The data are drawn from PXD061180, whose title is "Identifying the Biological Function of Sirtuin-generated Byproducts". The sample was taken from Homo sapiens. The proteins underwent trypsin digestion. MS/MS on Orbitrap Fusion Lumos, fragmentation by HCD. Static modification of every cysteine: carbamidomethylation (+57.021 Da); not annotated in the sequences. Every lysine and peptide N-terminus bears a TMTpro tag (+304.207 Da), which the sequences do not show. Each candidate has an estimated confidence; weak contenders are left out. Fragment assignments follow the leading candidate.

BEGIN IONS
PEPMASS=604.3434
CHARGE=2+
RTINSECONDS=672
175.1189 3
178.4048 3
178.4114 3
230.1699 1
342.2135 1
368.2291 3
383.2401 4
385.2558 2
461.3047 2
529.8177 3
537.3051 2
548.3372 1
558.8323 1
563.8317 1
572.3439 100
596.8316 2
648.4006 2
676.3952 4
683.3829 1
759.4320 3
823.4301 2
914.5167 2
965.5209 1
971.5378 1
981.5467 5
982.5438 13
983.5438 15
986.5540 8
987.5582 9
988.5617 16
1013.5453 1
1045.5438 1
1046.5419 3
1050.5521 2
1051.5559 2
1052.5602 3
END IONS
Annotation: 175.1189 y1; 368.2291 y3-NH3; 385.2558 y3; 461.3047 b2; 548.3372 b3; 572.3439 precursor-CH4SO 2+; 648.4006 a4; 676.3952 b4; 683.3829 y6-CH4SO; 759.4320 b5-CH4SO; 823.4301 b5
Match: GVSQM(+15.99)PLR (probable)
Modifications: oxidation on M5 | Molecular formula: C45[13C]7H91N13[15N]2O15S | Precursor error: +0.6 ppm | Backbone bonds with an ion: 5 of 7 | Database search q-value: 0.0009 | Species: Homo sapiens